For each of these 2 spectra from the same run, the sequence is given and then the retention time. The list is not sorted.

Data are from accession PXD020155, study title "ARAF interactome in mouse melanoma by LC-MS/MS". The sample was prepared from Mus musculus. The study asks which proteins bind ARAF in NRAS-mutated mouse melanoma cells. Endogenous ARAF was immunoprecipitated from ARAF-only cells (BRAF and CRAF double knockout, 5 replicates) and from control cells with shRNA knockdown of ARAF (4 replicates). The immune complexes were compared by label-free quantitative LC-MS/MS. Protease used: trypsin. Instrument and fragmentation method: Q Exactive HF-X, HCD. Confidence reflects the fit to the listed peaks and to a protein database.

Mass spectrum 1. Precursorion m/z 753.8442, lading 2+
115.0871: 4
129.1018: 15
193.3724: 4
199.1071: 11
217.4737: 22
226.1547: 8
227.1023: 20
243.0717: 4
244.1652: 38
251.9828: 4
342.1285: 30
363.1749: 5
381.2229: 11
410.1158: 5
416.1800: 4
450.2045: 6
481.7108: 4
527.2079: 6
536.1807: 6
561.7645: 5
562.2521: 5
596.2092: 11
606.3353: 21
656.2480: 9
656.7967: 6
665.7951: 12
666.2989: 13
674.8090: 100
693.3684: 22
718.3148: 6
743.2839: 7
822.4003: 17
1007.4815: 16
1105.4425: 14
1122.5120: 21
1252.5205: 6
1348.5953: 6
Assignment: ASPEDGQESPQHPK
Reliability: near certain, 99%
Annotated peaks: y1-H2O+ 129.1018 | internal PE-CO 199.1071 | y2-H2O+ 226.1547 | internal PE 227.1023 | y2+ 244.1652 | internal PED 342.1285 | internal PQH 363.1749 | y3+ 381.2229 | internal SPQH 450.2045 | internal PEDGQ 527.2079 | y10++ 561.7645 | y5+ 606.3353 | internal PEDGQE 656.2480 | y12-H2O++ 665.7951 | y12-NH3++ 666.2989 | y12++ 674.8090 | y6+ 693.3684 | y13++ 718.3148 | y7+ 822.4003 | y9+ 1007.4815 | y10+ 1122.5120 | y12+ 1348.5953
Elution time: 18.1 minutes

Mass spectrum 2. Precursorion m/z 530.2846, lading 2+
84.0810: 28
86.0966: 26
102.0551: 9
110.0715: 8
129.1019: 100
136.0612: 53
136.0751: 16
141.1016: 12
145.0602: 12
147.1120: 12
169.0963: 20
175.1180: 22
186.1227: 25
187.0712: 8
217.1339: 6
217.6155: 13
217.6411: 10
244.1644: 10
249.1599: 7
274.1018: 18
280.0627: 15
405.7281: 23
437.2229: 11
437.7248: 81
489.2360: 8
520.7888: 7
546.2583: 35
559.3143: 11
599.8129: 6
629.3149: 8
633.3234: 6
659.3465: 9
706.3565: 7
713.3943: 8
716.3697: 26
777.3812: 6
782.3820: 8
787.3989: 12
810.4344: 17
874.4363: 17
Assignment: GKPAM(+15.99)GDVLR
Reliability: near certain, 99%
Annotated peaks: imm. K-NH3 84.0810 | imm. L/I 86.0966 | b2-NH3+ 169.0963 | y1+ 175.1180 | b2+ 186.1227 | y8-CH4SO++ 405.7281 | y8++ 437.7248 | y5+ 559.3143 | y6+ 706.3565 | y7-CH4SO+ 713.3943 | y7+ 777.3812 | y8+ 874.4363
Looks chimeric with: SGEAGLGGQER, 2+, precursor 530.75. Ions: b2+ 145.0602 | b3+ 274.1018 | y4+ 489.2360 | y5+ 546.2583 | y6+ 659.3465 | y7+ 716.3697 | y8+ 787.3989
Elution time: 21.9 minutes